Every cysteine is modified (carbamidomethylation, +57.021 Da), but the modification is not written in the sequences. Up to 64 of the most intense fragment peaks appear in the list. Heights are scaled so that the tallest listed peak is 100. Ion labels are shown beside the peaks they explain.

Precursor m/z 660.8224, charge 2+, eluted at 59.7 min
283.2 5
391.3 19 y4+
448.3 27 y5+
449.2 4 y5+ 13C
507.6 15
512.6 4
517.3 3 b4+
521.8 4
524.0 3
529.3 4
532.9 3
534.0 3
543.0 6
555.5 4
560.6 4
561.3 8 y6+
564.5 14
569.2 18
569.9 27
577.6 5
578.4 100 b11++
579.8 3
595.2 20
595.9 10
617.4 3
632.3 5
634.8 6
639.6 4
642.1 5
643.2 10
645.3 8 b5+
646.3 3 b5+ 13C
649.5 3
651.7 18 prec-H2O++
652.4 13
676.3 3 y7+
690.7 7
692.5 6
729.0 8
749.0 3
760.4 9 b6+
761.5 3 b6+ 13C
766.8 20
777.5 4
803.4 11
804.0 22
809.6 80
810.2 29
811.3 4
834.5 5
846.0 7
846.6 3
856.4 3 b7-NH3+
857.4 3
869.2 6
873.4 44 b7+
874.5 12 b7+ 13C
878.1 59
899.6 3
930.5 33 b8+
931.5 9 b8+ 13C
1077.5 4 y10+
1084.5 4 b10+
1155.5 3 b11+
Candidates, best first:
#1 SRLCQDLGPGAF: 99%
Modifications: only the fixed ones
Theoretical neutral mass: 1319.6292 Da
Intensity explained: 40%
Bond coverage: 8 of 11
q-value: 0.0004
Source protein: Alpha-2-antiplasmin (SERPINF2, P08697)
Location: 149-160

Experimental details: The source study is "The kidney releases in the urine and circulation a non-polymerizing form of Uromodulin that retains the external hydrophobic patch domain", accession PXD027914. Source species: Homo sapiens. Recorded for this sample: method: Orbitrap Fusion Lumos, chymotrypsin digest, CID. Enzymatic digestion was performed using chymotrypsin. Peptide fragmentation: CID. Low-resolution MS/MS; allow 0.5 m/z on fragment masses.